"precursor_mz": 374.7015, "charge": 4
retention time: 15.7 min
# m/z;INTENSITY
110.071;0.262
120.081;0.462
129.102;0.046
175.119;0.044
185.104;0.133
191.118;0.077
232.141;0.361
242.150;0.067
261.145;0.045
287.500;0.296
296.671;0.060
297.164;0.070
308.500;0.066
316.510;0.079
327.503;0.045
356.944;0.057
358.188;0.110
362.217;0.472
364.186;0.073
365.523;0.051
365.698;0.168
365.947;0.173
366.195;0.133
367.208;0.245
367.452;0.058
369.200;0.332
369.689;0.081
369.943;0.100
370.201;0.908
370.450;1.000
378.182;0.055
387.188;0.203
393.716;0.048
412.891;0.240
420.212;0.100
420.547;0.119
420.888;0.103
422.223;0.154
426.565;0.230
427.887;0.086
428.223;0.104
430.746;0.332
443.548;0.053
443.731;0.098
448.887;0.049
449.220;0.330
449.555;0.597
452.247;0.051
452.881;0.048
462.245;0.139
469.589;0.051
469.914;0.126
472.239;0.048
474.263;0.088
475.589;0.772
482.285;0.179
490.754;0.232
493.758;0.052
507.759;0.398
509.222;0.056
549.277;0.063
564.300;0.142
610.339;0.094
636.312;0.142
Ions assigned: 110.071 (H immonium); 120.081 (F immonium); 175.119 (y1); 185.104 (y3++); 191.118 (a2); 232.141 (y2); 242.150 (internal-LQ); 287.500 (y7+++); 297.164 (y5-NH3++); 316.510 (y8+++); 356.944 (y12++++); 358.188 (b3-NH3); 362.217 (y6++); 369.200 (y3); 370.201 (precursor-H2O++++); 370.450 (precursor-NH3++++); 378.182 (b7-H2O++); 387.188 (b7++); 422.223 (b11+++); 426.565 (y11+++); 430.746 (y7++); 443.731 (b8++); 462.245 (b4); 474.263 (y8++); 475.589 (y12+++); 482.285 (y4); 507.759 (b9++); 549.277 (b5); 564.300 (b10++); 610.339 (y5); 636.312 (b6)
First choice: AFRSSSHLQLHGR (almost certain)
Chemical formula: C64H102N24O18 | Calculated monoisotopic mass: 1494.7804 Da | Precursor mass error: -2.3 ppm | Explained intensity: 67% | Bond coverage: 11 of 12 | Precursor neutral mass: 1494.777 Da

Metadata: Experimental condition: run type: standard. MS2 fragmentation method: HCD. The peptides are synthetic standards.